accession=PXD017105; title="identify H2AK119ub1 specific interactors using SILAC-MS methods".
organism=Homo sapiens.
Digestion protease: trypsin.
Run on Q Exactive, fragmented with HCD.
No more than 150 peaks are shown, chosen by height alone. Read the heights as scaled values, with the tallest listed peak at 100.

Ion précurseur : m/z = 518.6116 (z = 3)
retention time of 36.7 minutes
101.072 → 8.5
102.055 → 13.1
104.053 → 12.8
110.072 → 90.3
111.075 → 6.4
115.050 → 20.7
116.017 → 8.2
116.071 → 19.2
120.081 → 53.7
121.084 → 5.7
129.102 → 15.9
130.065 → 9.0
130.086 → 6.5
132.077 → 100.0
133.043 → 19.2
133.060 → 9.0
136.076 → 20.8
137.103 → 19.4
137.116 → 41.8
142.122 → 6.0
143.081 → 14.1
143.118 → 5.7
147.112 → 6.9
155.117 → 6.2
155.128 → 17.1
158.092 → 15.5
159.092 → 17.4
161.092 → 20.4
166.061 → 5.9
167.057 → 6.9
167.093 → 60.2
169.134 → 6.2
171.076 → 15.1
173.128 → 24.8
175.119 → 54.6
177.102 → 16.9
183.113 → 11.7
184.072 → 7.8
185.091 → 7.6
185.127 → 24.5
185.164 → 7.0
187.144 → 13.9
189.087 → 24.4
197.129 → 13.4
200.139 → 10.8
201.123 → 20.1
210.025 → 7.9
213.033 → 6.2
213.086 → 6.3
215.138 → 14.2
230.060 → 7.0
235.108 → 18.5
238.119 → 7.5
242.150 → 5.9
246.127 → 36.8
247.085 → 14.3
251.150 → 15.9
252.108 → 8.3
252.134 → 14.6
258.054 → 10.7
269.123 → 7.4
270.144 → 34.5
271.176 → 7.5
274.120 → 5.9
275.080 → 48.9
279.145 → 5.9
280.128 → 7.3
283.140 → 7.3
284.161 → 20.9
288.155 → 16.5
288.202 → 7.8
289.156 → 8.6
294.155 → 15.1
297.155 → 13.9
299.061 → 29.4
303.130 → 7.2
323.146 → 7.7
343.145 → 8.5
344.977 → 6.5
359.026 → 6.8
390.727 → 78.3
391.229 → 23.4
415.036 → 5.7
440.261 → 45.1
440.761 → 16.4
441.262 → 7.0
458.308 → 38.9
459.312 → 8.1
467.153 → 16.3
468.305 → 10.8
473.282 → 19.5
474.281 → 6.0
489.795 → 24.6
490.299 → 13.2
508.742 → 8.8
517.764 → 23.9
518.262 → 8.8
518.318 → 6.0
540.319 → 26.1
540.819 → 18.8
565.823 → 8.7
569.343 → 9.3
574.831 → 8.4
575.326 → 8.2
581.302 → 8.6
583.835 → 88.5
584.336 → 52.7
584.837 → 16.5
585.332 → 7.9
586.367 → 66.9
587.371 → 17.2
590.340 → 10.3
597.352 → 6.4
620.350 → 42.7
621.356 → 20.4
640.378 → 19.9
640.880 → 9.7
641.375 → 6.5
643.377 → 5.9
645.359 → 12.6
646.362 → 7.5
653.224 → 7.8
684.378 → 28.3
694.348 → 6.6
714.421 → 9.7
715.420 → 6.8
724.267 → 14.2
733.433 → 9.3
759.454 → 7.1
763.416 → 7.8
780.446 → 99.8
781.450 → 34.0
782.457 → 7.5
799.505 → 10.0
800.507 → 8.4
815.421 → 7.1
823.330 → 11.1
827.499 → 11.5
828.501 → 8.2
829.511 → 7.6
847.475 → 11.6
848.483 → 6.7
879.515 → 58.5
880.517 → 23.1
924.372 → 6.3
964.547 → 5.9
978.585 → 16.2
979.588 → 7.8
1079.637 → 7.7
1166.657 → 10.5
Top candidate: NC[Carbamidomethyl]ISTVVH[Carbamidomethyl]QGLIR (confidence 90%)
Modified residues: carbamidomethylation on C2 and carbamidomethylation on H8
Monoisotopic mass: 1552.8144 Da
Cleavages seen: 10 of 12
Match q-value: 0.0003
Species: Homo sapiens
Fragment assignments: y1 (175.119) | y2 (288.202) | y4 (458.308) | y5 (586.367) | y6 (780.446) | y6 2+ (390.727) | y7 (879.515) | y7 2+ (440.261) | y8 (978.585) | y8 2+ (489.795) | y9 (1079.637) | y9 2+ (540.319) | y10 (1166.657) | y10 2+ (583.835) | y11 2+ (640.378) | b2 (275.080) | y1-NH3 (158.092) | y2-NH3 (271.176) | y5-NH3 (569.343) | y6-NH3 (763.416) | y10-H2O 2+ (574.831) | y10-NH3 2+ (575.326) | b2-NH3 (258.054) | a2 (247.085) | int(ST-CO) (161.092) | int(ST-H2O) (171.076) | int(IS-CO) (173.128) | int(IS-H2O) (183.113) | int(ST) (189.087) | int(IS) (201.123) | int(C[Carbamidomethyl]I-CO) (246.127) | int(STV-H2O) (270.144) | int(C[Carbamidomethyl]I) (274.120) | int(STV) (288.155) | int(VH[Carbamidomethyl]) (294.155) | int(H[Carbamidomethyl]Q) (323.146) | imm. Q (101.072) | imm. H (110.072) | imm. C(cam) (133.043) | imm. H isotope (111.075) | y6 2+ isotope (391.229) | y7 2+ isotope (440.761) | y7 2+ 2nd isotope (441.262) | y4 isotope (459.312) | y8 2+ isotope (490.299) | y9 2+ isotope (540.819) | y10 2+ isotope (584.336) | y10 2+ 2nd isotope (584.837) | y5 isotope (587.371) | y11 2+ isotope (640.880) | y6 isotope (781.450) | y6 2nd isotope (782.457) | y7 isotope (880.517) | y8 isotope (979.588)